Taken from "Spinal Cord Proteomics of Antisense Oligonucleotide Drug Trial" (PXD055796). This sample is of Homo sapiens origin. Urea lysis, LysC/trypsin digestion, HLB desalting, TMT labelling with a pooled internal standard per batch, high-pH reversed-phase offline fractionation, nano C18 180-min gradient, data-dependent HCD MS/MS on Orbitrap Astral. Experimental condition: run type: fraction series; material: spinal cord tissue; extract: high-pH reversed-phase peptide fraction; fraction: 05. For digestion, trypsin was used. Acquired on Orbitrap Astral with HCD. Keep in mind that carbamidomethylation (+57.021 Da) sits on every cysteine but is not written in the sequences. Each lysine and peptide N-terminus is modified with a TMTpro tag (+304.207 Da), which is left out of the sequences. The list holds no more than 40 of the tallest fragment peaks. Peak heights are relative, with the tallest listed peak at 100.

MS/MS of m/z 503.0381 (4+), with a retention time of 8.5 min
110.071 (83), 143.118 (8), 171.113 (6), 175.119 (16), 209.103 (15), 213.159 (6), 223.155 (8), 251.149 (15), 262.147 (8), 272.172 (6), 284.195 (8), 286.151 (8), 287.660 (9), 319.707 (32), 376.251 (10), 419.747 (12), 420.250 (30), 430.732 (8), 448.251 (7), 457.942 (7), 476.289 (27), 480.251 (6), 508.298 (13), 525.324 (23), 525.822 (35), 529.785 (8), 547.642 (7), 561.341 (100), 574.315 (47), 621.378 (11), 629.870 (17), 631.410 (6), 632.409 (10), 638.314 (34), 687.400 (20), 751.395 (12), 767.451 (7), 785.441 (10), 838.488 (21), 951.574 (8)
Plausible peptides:
1. AM(ox)DLHAVLAELPRPR, probability 0.99
Modified residues: oxidation on M2
Chemical formula: C82[13C]7H150N24[15N]2O24S
Matched intensity: 90%
Bond coverage: 12 of 14
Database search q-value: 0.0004
Source protein: Nuclear receptor-binding protein 2 (NRBP2, Q9NSY0)
Species: Homo sapiens
Measured neutral mass: 2008.123 Da
Matched peaks:
110.071 (83) immonium H, 143.118 (8) internal AV-CO, 171.113 (6) internal AV, 175.119 (16) y1, 209.103 (15) internal HA, 213.159 (6) internal VL, 223.155 (8) internal LH-CO, 251.149 (15) internal LH, 262.147 (8) ?, 272.172 (6) y2, 284.195 (8) internal AVL, 286.151 (8) ?, 287.660 (9) ?, 319.707 (32) y5(2+), 376.251 (10) b1, 419.747 (12) y7(2+), 420.250 (30) y11(3+), 430.732 (8) ?, 448.251 (7) ?, 457.942 (7) y12(3+), 476.289 (27) y8(2+), 480.251 (6) b6(2+), 508.298 (13) y4-NH3, 525.324 (23) y4, 525.822 (35) y9(2+), 529.785 (8) b7(2+), 547.642 (7) ?, 561.341 (100) y10(2+), 574.315 (47) b3-CH4SO, 621.378 (11) y5-NH3, 629.870 (17) y11(2+), 631.410 (6) ?, 632.409 (10) ?, 638.314 (34) b3, 687.400 (20) b4-CH4SO, 751.395 (12) b4, 767.451 (7) y6, 785.441 (10) ?, 838.488 (21) y7, 951.574 (8) y8